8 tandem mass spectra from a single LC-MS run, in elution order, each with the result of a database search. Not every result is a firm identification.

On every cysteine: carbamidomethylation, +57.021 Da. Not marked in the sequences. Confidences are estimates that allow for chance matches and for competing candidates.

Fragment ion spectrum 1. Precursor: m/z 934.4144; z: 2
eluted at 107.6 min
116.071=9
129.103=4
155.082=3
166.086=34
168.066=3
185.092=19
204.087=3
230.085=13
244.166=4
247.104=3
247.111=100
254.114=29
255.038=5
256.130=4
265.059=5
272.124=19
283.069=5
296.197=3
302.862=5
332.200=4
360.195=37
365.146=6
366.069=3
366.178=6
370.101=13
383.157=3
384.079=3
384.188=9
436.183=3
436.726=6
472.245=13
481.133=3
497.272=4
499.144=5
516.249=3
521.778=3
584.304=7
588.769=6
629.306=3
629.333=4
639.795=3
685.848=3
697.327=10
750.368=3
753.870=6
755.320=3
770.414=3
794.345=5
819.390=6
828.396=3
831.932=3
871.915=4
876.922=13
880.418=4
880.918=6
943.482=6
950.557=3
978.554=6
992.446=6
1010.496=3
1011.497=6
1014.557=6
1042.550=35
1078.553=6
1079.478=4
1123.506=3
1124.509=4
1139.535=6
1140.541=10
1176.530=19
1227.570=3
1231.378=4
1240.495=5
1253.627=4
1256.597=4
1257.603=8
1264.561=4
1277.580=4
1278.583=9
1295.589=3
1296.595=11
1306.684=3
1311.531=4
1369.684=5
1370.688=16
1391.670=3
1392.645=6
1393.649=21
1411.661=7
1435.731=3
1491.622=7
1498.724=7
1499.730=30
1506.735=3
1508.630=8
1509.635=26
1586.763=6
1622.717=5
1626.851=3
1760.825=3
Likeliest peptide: VM[+15.9949]IPTAPHTEYIESS[+79.9663]P, probability 99%
Modifications: oxidation on M2 and phosphorylation on S15; Precursor error: +1.7 ppm; Bonds covered: 8 of 15; Measured neutral mass: 1866.814 Da
Peak annotations: 116.071 (y_1); 185.092 (y_2-H3PO4); 247.111 (b_2); 265.059 (y_2-H2O); 272.124 (y_3-H3PO4); 283.069 (y_2); 296.197 (b_3-CH4SO); 332.200 (a_3); 360.195 (b_3); 366.069 (int(ESS[+79.9663]-H2O)); 370.101 (y_3); 384.079 (int(ESS[+79.9663])); 481.133 (y_4-H2O); 499.144 (y_4); 629.333 (b_6); 1256.597 (b_11); 1369.684 (b_12); 1498.724 (b_13); 1508.630 (y_13)

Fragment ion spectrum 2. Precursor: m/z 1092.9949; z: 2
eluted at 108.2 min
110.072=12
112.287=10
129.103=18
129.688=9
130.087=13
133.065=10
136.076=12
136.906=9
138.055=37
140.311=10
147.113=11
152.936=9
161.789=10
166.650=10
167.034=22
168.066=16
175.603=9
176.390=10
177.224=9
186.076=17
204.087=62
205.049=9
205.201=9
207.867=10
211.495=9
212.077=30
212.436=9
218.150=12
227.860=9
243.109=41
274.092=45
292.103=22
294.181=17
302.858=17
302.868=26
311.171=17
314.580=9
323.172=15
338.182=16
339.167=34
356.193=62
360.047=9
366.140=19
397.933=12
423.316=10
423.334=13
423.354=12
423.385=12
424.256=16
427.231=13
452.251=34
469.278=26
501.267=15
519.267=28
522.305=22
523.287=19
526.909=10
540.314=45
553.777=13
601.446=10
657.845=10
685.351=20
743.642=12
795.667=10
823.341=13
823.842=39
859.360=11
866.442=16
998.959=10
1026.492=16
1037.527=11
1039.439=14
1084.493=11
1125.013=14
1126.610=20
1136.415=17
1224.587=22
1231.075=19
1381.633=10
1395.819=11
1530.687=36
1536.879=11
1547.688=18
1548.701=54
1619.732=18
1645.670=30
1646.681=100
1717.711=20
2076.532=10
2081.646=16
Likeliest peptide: QNLLAPQNAVS[+79.9663]SEETNDFK, probability 40% or QNLLAPQNAVSSEET[+79.9663]NDFK, probability 35% or QNLLAPQNAVSS[+79.9663]EETNDFK, probability 15%
Localization is not certain.
Measured neutral mass: 2183.975 Da
Peak annotations under the best match: 129.103 (y_1-H2O); 130.087 (y_1-NH3); 147.113 (y_1); 243.109 (b_2); 294.181 (y_2); 338.182 (b_3-H2O); 339.167 (b_3-NH3); 356.193 (b_3); 452.251 (b_4-NH3); 469.278 (b_4); 522.305 (b_5-H2O); 523.287 (b_5-NH3); 540.314 (b_5); 823.341 (y_14^2); 1136.415 (y_9); 1547.688 (y_14-H3PO4); 1645.670 (y_14)

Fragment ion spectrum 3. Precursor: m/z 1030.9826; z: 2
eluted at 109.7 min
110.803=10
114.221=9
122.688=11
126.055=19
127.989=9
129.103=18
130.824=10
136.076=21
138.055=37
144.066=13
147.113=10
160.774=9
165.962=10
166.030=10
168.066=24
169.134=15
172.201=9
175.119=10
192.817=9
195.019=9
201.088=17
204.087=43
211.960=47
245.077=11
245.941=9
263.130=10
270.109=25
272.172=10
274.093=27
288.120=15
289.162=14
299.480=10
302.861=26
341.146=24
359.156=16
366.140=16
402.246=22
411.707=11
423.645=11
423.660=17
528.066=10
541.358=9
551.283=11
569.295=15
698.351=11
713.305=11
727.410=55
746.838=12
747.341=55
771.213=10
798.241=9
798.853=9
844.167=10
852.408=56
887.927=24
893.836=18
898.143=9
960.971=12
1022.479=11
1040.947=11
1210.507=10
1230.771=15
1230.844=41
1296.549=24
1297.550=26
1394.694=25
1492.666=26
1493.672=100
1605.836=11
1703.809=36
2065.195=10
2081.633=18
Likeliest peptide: AESAPLPVSADDT[+79.9663]PEVLNR, probability 80% or AESAPLPVS[+79.9663]ADDTPEVLNR, probability 20%
Localization is not certain.
Measured neutral mass: 2059.951 Da
Peak annotations under the best match: 175.119 (y_1); 201.088 (b_2); 270.109 (b_3-H2O); 288.120 (b_3); 289.162 (y_2); 341.146 (b_4-H2O); 359.156 (b_4); 402.246 (y_3); 551.283 (b_6-H2O); 569.295 (b_6); 727.410 (y_6); 746.838 (y_13^2); 1296.549 (y_11); 1297.550 (y_11 13C); 1394.694 (y_13-H3PO4); 1492.666 (y_13)

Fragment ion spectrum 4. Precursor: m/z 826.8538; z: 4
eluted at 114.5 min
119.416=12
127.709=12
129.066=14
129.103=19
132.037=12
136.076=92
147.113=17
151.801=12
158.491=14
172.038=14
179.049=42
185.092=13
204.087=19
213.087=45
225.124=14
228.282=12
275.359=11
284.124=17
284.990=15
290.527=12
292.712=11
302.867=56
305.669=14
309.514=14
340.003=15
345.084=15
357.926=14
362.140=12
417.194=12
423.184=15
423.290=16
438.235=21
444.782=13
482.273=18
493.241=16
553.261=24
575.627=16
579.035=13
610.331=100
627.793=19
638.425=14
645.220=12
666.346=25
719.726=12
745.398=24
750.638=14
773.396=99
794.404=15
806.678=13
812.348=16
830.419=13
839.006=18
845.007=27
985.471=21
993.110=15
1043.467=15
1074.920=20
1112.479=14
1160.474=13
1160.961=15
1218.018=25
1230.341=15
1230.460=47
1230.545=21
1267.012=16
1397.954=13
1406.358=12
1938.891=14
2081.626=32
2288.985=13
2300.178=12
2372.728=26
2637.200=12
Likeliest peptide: RPDIQYPDATDEDITSHMES[+79.9663]EELNGAYK, probability 50% or RPDIQYPDAT[+79.9663]DEDITSHMESEELNGAYK, probability 25% or RPDIQYPDATDEDITS[+79.9663]HMESEELNGAYK, probability 10% or RPDIQYPDATDEDIT[+79.9663]SHMESEELNGAYK, probability 5%
Localization is not certain.
Measured neutral mass: 3303.386 Da
Peak annotations under the best match: 129.103 (y_1-H2O); 136.076 (imm Y); 147.113 (y_1); 284.124 (int(PDA)); 305.669 (b_5^2); 438.235 (y_4); 482.273 (b_4); 493.241 (b_8^2); 610.331 (b_5); 627.793 (b_11-H2O^2); 745.398 (a_6); 773.396 (b_6); 794.404 (y_7); 985.471 (b_8); 1043.467 (b_18^2); 1160.474 (y_20^2)

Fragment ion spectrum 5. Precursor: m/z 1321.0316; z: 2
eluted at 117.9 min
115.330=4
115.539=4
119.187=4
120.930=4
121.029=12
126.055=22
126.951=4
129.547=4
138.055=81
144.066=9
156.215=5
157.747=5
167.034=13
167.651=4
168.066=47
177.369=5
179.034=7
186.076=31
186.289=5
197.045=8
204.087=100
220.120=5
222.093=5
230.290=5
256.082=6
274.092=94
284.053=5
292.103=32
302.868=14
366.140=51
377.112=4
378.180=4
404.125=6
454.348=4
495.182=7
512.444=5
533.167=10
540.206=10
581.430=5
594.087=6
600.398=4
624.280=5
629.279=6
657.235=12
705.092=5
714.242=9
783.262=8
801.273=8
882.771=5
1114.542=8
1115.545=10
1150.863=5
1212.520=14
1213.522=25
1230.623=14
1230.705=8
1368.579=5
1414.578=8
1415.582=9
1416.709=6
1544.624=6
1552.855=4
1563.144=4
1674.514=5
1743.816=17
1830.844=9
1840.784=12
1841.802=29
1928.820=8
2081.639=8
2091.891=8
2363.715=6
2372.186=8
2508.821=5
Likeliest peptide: SSCSEYSPSIESDPEGFEIS[+79.9663]PEK, probability 60% or something else, probability 40%
Measured neutral mass: 2640.049 Da
Peak annotations: 404.125 (b_4-H2O); 533.167 (b_5-H2O); 540.206 (y_4); 714.242 (b_6); 783.262 (b_7-H2O); 801.273 (b_7); 1114.542 (y_10-H3PO4); 1115.545 (y_10-H3PO4 13C); 1212.520 (y_10); 1414.578 (y_12); 1415.582 (y_12 13C); 1840.784 (y_16)

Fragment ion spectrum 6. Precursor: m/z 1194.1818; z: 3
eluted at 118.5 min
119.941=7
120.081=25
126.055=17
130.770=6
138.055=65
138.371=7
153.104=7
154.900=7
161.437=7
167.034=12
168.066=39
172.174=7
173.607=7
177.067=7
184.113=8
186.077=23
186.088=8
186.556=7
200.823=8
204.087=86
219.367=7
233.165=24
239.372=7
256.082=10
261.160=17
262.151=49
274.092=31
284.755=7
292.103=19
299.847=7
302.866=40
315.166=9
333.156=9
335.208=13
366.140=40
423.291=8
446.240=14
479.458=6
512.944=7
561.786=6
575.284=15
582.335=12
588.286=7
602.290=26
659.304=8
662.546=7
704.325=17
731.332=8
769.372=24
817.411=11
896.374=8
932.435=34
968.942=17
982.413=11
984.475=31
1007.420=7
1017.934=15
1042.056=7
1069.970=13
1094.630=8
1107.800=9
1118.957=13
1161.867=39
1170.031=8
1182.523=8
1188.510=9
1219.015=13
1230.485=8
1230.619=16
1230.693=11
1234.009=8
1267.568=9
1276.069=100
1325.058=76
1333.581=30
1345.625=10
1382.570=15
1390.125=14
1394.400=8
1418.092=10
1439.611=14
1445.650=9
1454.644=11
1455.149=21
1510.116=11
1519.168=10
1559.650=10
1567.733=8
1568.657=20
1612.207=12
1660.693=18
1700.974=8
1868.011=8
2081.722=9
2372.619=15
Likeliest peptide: LFGQEELDPDSLSDAS[+79.9663]GSDGGRGPEPGVEPQDSR, probability 50% or LFGQEELDPDSLSDASGS[+79.9663]DGGRGPEPGVEPQDSR, probability 40%
Localization is not certain.
Measured neutral mass: 3579.524 Da
Peak annotations under the best match: 120.081 (imm F); 186.088 (int(GQ)); 233.165 (a_2); 261.160 (b_2); 262.151 (y_2); 333.156 (int(FGQ)); 446.240 (b_4); 575.284 (b_5); 602.290 (y_5); 704.325 (b_6); 731.332 (y_6); 769.372 (y_15^2); 817.411 (b_7); 932.435 (b_8); 968.942 (y_20-H3PO4^2); 982.413 (y_19^2); 984.475 (y_9); 1017.934 (y_20^2); 1069.970 (y_22-H3PO4^2); 1118.957 (y_22^2); 1170.031 (y_24-H3PO4^2); 1188.510 (precursor-NH3^3); 1219.015 (y_24^2); 1276.069 (y_26-H3PO4^2); 1325.058 (y_26^2); 1333.581 (y_27-H3PO4^2); 1382.570 (y_27^2); 1390.125 (y_28-H3PO4^2); 1454.644 (y_29-H3PO4^2); 1455.149 (y_29-H3PO4^2 13C); 1519.168 (y_30-H3PO4^2); 1559.650 (y_30-NH3^2); 1660.693 (y_32^2)

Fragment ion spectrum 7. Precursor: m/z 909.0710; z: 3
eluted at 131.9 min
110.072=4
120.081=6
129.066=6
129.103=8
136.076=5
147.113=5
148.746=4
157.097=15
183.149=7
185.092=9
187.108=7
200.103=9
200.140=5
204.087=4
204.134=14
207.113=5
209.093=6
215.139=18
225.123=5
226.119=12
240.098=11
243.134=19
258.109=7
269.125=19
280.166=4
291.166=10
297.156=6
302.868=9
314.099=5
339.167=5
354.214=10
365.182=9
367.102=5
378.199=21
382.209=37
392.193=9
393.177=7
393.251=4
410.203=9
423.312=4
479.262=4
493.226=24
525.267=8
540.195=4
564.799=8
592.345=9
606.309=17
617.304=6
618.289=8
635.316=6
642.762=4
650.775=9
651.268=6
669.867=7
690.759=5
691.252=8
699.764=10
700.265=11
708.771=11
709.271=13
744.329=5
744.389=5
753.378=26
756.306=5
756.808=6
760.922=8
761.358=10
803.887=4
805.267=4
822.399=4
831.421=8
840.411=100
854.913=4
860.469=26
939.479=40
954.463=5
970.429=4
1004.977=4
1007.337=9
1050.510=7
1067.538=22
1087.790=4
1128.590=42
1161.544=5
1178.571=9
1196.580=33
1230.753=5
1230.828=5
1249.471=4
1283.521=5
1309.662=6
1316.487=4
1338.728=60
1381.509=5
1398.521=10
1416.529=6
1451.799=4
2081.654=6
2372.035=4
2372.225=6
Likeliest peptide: QPPSPQGS[+79.9663]PEDDTLEQVSFLDSSGK, probability 98%
Modifications: phosphorylation on S8; Precursor error: +4.0 ppm; Bonds covered: 15 of 24; Measured neutral mass: 2724.191 Da
Peak annotations: 120.081 (imm F); 129.103 (y_1-H2O); 147.113 (y_1); 157.097 (int(PS-CO)); 185.092 (int(PS)); 187.108 (y_2-NH3); 204.134 (y_2); 209.093 (b_2-NH3); 215.139 (int(TL)); 225.123 (int(LE-H2O)); 226.119 (b_2); 240.098 (int(EQ-H2O)); 243.134 (int(LE)); 258.109 (int(EQ)); 291.166 (y_3); 378.199 (y_4); 382.209 (a_4); 392.193 (b_4-H2O); 393.177 (b_4-NH3); 410.203 (b_4); 493.226 (y_5); 525.267 (y_10-H2O^2); 606.309 (y_6); 617.304 (b_6-H2O); 618.289 (b_6-NH3); 635.316 (b_6); 753.378 (y_7); 761.358 (b_8-H3PO4); 822.399 (y_8-H2O); 840.411 (y_8); 939.479 (y_9); 1050.510 (y_10-NH3); 1067.538 (y_10); 1178.571 (y_11-H2O); 1196.580 (y_11); 1309.662 (y_12); 1398.521 (b_13-H2O); 1416.529 (b_13)

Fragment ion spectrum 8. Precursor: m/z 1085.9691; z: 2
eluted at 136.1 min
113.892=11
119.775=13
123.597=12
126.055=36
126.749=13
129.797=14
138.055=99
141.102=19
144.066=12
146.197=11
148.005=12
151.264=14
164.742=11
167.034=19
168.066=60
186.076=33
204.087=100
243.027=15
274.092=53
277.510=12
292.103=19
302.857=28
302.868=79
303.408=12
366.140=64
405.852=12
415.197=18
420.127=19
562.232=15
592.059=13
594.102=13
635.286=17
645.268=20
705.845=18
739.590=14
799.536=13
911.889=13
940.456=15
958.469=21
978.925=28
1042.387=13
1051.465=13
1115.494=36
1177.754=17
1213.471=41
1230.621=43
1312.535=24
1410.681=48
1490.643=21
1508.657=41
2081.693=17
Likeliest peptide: IWDM[+15.9949]TPVVGCSLATGFS[+79.9663]PH, probability 90%
Modifications: oxidation on M4 and phosphorylation on S17; Precursor error: -1.3 ppm; Bonds covered: 6 of 18; Measured neutral mass: 2169.924 Da
Peak annotations: 415.197 (b_3); 420.127 (y_3); 562.232 (b_4); 645.268 (b_5-H2O); 705.845 (y_14-H3PO4^2); 940.456 (b_8-H2O); 958.469 (b_8); 1115.494 (y_11-H3PO4); 1213.471 (y_11); 1312.535 (y_12); 1410.681 (y_14-H3PO4); 1490.643 (y_14-H2O); 1508.657 (y_14)

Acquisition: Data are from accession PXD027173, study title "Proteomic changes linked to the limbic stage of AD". Taxonomy: Homo sapiens. The sample: material: brain tissue, entorhinal cortex; clinical group: Alzheimer's disease (Braak stage III-IV); extract: Fe(III)-IMAC phosphopeptide enrichment. The enzyme used for digestion was trypsin. The instrument was Q Exactive HF, and the fragmentation method was HCD.